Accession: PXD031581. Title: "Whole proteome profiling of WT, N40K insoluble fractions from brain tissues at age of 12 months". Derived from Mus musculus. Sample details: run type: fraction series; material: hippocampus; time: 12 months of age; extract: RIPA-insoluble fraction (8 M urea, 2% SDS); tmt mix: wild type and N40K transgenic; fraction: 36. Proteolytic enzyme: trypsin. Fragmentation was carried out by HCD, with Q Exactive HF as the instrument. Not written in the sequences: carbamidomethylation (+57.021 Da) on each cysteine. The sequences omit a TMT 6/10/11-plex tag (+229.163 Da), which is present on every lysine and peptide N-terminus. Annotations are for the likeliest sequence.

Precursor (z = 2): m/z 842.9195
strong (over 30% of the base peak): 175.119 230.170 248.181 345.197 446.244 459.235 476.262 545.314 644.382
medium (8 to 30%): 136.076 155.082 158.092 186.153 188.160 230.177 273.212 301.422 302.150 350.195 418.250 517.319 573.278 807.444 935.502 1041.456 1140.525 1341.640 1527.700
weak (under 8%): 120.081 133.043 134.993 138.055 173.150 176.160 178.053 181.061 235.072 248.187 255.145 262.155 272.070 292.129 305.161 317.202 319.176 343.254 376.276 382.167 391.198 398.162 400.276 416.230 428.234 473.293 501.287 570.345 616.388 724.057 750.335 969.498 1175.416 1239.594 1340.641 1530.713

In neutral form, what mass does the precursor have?
Multiplying (m/z − 1.00728) by 2 gives a neutral mass of 1683.824 Da.

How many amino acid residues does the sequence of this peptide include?
Its length is 12 residues.

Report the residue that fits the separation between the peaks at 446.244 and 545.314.
The peaks are 99.070 apart, matching valine (V) with residue mass 99.068.

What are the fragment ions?
175.119 y(1) +R | 476.262 y(4) +PGF | 750.335 y(6) +CN | 1041.456 y(8) +YQ | 1140.525 y(9) +V | 1239.594 y(10) +V | 1340.641 y(11) +T | 345.197 b(1) +D | 446.244 b(2) +T | 545.314 b(3) +V | 644.382 b(4) +V | 807.444 b(5) +Y | 935.502 b(6) +Q | 158.092 y(1)-NH3 | 305.161 y(2)-NH3 | 459.235 y(4)-NH3 | 573.278 y(5)-NH3 | 428.234 b(2)-H2O | 317.202 a(1) | 418.250 a(2) | 517.319 a(3) | 616.388 a(4) | 155.082 internal-PG | 292.129 internal-YQ | 302.150 internal-PGF | 391.198 internal-VYQ | 120.081 immonium F | 133.043 immonium C(cam) | 136.076 immonium Y | 230.170 whole tag

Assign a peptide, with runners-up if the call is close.
DTVVYQCNPGFR (confidence 0.99)

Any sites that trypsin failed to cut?
The peptide contains none.